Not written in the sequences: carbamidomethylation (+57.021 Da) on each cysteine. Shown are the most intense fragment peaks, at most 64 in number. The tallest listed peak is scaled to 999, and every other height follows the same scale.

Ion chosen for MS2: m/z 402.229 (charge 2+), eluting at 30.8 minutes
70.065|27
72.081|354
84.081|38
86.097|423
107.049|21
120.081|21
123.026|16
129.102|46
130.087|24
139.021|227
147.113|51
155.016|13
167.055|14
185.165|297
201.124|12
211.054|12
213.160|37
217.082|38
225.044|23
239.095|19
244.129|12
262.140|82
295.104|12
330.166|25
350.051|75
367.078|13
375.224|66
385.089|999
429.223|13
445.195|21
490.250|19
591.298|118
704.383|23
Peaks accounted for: 72.081 imm V | 84.081 imm K-NH3 | 86.097 imm L/I | 129.102 y_1-H2O | 130.087 y_1-NH3 | 147.113 y_1 | 185.165 a_2 | 213.160 b_2 | 217.082 internal TD | 244.129 y_2-H2O | 262.140 y_2 | 330.166 internal ITD | 375.224 y_3 | 445.195 internal TDLD | 490.250 y_4 | 591.298 y_5 | 704.383 y_6
Likeliest peptide: VITDLDK
Confidence: firm, 99%
Modifications: none; Chemical formula: C35H62N8O13; Intensity explained: 52%; Cleavages seen: 6 of 6; Protein: Succinyl-CoA:3-ketoacid coenzyme A transferase subunit A (scoA, P56006); Protein positions: 4-10; Taxon: Helicobacter pylori; Neutral mass: 802.443 Da; Order not shown by the fragments: none

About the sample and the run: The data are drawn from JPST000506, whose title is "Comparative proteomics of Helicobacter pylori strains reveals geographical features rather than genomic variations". Bacterial cell lysates digested with trypsin, with phosphopeptide analysis; LC-MS/MS on Q Exactive and TripleTOF 5600 instruments. The sample: organism: Helicobacter pylori. Protease for the digest: trypsin.